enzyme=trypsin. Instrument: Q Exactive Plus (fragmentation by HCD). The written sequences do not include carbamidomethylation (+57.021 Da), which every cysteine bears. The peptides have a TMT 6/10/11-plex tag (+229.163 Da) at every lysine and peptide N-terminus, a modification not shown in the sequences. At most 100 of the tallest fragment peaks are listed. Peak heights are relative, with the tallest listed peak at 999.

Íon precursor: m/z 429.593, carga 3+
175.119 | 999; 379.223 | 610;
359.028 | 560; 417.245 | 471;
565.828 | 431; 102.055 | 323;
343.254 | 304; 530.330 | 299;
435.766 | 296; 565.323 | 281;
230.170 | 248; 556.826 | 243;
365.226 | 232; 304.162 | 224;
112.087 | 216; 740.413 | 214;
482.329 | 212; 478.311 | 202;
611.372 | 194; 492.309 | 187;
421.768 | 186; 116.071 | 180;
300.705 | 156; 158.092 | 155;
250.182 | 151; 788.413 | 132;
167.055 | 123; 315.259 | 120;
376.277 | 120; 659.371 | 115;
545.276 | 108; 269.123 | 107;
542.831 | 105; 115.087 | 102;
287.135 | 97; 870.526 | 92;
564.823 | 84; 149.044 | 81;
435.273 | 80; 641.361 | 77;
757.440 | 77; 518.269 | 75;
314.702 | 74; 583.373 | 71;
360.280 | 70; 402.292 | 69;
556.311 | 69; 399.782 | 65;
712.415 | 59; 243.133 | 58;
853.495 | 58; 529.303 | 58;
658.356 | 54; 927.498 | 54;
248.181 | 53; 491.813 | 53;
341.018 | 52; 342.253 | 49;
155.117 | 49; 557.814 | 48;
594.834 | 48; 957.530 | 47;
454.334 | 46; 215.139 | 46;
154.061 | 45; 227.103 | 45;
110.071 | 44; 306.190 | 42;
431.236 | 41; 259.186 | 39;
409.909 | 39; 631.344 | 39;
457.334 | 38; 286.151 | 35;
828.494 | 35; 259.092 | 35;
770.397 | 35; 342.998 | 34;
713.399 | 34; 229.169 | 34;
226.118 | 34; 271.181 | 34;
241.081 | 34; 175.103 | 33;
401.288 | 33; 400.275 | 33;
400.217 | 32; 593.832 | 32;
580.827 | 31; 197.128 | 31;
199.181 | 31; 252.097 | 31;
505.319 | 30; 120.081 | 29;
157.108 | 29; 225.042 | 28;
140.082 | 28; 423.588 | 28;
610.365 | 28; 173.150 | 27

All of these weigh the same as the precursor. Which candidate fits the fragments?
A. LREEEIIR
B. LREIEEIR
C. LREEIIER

LREEIIER, option C. The counts of b and y ions that match are 11 for A, 10 for B and 15 for C.

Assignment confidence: 99%
Peak identities: 102.055 [imm(E)], 112.087 [imm(R-NH3)], 157.108 [y1-H2O], 158.092 [y1-NH3], 175.119 [y1], 215.139 [int. EI-CO], 230.170 [cleaved tag], 241.081 [int. EE-H2O], 243.133 [int. EI], 250.182 [b2^2], 259.092 [int. EE], 286.151 [y2-H2O], 287.135 [y2-NH3], 304.162 [y2], 306.190 [b3-NH3^2], 314.702 [b3^2], 315.259 [a1], 343.254 [b1], 379.223 [b4^2], 400.217 [y3-NH3], 417.245 [y3], 423.588 [p-H2O^3], 435.766 [b5^2], 482.329 [b2-NH3], 492.309 [b6^2], 530.330 [y4], 556.826 [b7^2], 611.372 [b3-NH3], 641.361 [y5-H2O], 659.371 [y5], 740.413 [b4-NH3], 757.440 [b4], 770.397 [y6-H2O], 788.413 [y6], 853.495 [b5-NH3], 870.526 [b5]